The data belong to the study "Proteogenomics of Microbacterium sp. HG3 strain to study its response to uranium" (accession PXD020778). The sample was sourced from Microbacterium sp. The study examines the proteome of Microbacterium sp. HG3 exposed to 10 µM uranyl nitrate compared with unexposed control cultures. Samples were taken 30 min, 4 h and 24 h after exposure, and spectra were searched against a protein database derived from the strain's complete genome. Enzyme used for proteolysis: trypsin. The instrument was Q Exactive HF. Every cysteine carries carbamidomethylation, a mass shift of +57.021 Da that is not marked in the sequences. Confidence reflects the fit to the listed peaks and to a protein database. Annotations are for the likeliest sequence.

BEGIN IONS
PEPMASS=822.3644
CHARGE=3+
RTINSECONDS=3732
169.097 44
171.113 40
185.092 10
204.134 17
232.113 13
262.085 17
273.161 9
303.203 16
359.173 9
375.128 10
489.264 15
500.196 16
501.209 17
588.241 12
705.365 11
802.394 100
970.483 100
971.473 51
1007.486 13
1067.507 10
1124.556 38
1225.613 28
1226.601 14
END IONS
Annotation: y2+ +GK = 204.134, y3+ +V = 303.203, y5+ +AD = 489.264, y8+ +PTD = 802.394, y10+ +PA = 970.483, y11-H2O+ = 1067.507, b5-H2O+ = 501.209, b6-H2O+ = 588.241, internal PA = 169.097, internal TC = 262.085, internal PTDAD = 500.196
Peptide call: EAGFNSEITCVDGDPAPTDADVGK, 60%